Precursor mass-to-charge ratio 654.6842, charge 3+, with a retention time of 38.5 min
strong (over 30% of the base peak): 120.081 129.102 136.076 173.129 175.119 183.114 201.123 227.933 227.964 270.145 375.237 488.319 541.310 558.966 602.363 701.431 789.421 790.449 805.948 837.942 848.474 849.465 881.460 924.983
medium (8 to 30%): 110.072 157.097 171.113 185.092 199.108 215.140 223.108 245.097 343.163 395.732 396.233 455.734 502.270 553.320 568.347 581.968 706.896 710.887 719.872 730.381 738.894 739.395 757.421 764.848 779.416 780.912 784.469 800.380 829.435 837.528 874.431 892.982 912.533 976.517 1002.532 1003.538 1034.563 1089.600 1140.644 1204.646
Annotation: y1 = 175.119 | y3 = 375.237 | y4 = 488.319 | y5 = 602.363 | y6 = 701.431 | y7 = 848.474 | y8 = 976.517 | y9 = 1089.600 | y10 = 1204.646 | y13^2 = 738.894 | y14^2 = 789.421 | y15^2 = 837.942 | y15^3 = 558.966 | y16^2 = 881.460 | y17^2 = 924.983 | b2 = 201.123 | y7-CH4SO = 784.469 | y8-CH4SO = 912.533 | y10-CH4SO = 1140.644 | y13-CH4SO^2 = 706.896 | y13-NH3^2 = 730.381 | y14-CH4SO^2 = 757.421 | y14-NH3^2 = 780.912 | y15-CH4SO^2 = 805.948 | y15-NH3^2 = 829.435 | y16-CH4SO^2 = 849.465 | y17-CH4SO^2 = 892.982 | b2-H2O = 183.114 | b3-H2O = 270.145 | a2 = 173.129 | internal SP-CO = 157.097 | internal PT-CO = 171.113 | internal SP = 185.092 | internal PT = 199.108 | internal SPTG = 343.163 | y13^2 M+1 = 739.395
Best candidate: ISSPTGSKDLQM[Oxidation]VNISLR
Posterior probability: 0.99
PTMs: oxidation on M12; Bonds covered: 14 of 17; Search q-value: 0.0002; Observed mass: 1961.031 Da; Stretches of unproven order: G6-K8, S16-L17

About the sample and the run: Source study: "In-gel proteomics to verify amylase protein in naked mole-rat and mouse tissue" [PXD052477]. The study covers Mus musculus and Heterocephalus glaber. Experimental condition: extract: in-gel tryptic digest. Digestion enzyme: trypsin. The measurements used Orbitrap Exploris 480 as the mass spectrometer and HCD for fragmentation.